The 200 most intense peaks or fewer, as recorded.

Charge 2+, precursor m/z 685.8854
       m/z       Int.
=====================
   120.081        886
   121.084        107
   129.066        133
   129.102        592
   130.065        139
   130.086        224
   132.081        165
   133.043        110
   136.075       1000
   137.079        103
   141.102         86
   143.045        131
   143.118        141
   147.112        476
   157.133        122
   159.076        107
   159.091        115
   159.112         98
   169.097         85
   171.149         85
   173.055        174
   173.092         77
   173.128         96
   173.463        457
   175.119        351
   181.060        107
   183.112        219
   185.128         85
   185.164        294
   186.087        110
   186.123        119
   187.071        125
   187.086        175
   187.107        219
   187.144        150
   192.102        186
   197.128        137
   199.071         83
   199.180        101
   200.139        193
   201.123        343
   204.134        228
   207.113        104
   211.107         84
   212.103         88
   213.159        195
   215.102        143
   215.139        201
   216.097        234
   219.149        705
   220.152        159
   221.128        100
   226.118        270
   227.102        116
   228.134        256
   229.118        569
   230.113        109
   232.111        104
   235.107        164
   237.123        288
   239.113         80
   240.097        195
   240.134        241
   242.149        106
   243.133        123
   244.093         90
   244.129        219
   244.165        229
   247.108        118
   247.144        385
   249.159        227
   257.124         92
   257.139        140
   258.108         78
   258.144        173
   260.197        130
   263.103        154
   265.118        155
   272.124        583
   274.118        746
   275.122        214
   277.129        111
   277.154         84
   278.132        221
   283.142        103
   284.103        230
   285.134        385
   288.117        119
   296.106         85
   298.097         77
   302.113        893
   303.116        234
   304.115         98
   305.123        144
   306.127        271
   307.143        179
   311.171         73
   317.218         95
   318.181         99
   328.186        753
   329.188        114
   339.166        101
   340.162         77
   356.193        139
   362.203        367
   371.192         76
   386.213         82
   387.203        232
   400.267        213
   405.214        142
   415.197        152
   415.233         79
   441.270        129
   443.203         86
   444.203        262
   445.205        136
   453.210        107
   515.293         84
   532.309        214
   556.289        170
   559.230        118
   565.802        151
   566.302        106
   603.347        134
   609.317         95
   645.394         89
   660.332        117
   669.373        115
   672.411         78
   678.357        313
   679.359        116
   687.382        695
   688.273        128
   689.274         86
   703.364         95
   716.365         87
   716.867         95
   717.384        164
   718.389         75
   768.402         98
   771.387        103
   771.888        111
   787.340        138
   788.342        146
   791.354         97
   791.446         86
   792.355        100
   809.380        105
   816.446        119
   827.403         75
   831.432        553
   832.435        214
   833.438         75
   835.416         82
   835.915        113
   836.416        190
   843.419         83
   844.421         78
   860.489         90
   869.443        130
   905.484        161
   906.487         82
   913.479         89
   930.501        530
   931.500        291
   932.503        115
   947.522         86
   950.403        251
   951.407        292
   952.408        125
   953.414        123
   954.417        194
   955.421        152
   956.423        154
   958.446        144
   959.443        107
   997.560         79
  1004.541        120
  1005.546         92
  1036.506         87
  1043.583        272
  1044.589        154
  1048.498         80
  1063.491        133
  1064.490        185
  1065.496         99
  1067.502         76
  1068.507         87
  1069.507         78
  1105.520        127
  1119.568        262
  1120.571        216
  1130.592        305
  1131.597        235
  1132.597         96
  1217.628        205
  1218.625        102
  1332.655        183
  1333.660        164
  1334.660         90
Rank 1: IDVLVNNAGISQK
Confidence: 99%
Close rivals: none close
PTMs: none; Precursor error: -0.2 ppm; Explained intensity: 18%; Cleavages seen: 9 of 12; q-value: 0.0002
Peaks accounted for:
328.19: b3
129.10: y1-H2O
229.12: b2
831.43: y8
930.50: y9
147.11: y1
362.20: y3
201.12: a2
931.50: y9 M+1
1043.58: y10
130.09: y1-NH3
532.31: y5
832.44: y8 M+1
258.14: y2-NH3
717.38: y7
1044.59: y10 M+1
603.35: y6
441.27: b4
932.50: y9 M+2
329.19: b3 M+1
913.48: y9-NH3
211.11: b2-H2O
833.44: y8 M+2
718.39: y7 M+1

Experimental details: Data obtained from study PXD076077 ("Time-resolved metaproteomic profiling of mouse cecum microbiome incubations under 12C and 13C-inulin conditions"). enzyme=trypsin. Fragmentation was carried out by HCD, with Orbitrap Fusion as the instrument.